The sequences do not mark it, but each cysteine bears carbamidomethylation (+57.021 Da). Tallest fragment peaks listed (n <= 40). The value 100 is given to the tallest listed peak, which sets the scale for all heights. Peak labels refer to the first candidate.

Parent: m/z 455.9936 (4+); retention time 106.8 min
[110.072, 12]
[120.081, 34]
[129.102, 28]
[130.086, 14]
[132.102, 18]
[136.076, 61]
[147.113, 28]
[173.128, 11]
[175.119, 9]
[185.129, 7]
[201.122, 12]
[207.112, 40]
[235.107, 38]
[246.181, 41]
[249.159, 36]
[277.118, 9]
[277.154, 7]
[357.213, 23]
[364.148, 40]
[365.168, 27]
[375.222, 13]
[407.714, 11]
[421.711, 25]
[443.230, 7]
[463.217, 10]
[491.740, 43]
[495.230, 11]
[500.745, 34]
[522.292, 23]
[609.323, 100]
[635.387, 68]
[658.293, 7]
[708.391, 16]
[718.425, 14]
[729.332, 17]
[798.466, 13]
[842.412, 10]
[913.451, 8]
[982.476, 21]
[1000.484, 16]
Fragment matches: [(147.113, "y1 +K"), (246.181, "y2 +V"), (375.222, "y3 +E"), (522.292, "y4 +F"), (609.323, "y5 +S"), (708.391, "y6 +V"), (495.230, "b4"), (658.293, "b5 +Y"), (729.332, "b6 +A"), (365.168, "b6 2+"), (842.412, "b7 +L"), (421.711, "b7 2+"), (913.451, "b8 +A"), (1000.484, "b9 +S"), (500.745, "b9 2+"), (129.102, "y1-H2O"), (130.086, "y1-NH3"), (357.213, "y3-H2O"), (982.476, "b9-H2O"), (491.740, "b9-H2O 2+"), (173.128, "internal SL-CO"), (185.129, "internal AL"), (201.122, "internal SL"), (207.112, "internal YA-CO"), (235.107, "internal YA"), (277.118, "internal FE"), (364.148, "internal SFE"), (463.217, "internal VSFE"), (110.072, "immonium H"), (120.081, "immonium F"), (136.076, "immonium Y")]
Candidate: KNDHYALASLVSFEVK [99%]
Modified residues: none
Precursor error: -0.9 ppm
Intensity explained: 81%
Cleavages seen: 12 of 15
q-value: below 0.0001
Protein match: Integrin alpha-8 (Itga8, A2ARA8)
Observed mass: 1819.945 Da
Stretches of unproven order: K1-H4

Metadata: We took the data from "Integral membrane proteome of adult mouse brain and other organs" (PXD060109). This sample is of Mus musculus origin. The sample: genotype: wild type; material: lung; extract: integral membrane fraction (carbonate-extracted); time: adult. The proteins were cleaved with trypsin.